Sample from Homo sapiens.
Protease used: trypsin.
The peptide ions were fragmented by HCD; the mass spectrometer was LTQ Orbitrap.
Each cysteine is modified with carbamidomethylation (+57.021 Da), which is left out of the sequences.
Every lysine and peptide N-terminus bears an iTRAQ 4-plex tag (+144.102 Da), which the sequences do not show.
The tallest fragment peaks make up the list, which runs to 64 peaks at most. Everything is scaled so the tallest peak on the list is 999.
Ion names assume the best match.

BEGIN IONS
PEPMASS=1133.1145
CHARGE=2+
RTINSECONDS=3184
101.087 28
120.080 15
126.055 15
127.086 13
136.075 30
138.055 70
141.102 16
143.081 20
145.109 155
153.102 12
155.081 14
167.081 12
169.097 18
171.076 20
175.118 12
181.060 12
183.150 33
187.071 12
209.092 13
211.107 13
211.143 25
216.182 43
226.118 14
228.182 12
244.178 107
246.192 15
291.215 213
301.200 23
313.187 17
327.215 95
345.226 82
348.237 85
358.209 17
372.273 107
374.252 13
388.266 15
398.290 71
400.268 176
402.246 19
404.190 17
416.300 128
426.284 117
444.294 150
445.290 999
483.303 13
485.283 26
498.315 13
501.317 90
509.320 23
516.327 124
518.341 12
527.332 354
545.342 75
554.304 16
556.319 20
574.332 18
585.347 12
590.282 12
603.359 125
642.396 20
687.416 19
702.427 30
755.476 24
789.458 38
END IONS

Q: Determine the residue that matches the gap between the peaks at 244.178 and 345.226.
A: The separation is 101.048, consistent with threonine (T) at residue mass 101.048.

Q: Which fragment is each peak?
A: y1 291.215 | y2 348.237 | y3 445.290 | y4 516.327 | y5 603.359 | y6 702.427 | y7 789.458 | b1 244.178 | b2 345.226 | b3 444.294 | b4 545.342 | b5 642.396 | b6 755.476 | y4-18 498.315 | y5-18 585.347 | b2-18 327.215 | b3-18 426.284 | b4-18 527.332 | a1 216.182 | a3 416.300 | PG-28 internal 127.086 | AP-28 internal 141.102 | PG internal 155.081 | AP internal 169.097 | PI-28 internal 183.150 | GE internal 187.071 | PI internal 211.143 | APG internal 226.118 | PIYTD internal 590.282 | imm(Y) 136.075 | intact tag 145.109

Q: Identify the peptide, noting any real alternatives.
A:
1. VTVTPIYTDGEGVSVSAPGK 0.99

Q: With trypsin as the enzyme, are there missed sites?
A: None.

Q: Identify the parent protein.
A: Collagen alpha-1(XIV) chain (COL14A1, Q05707), residues 806 to 825.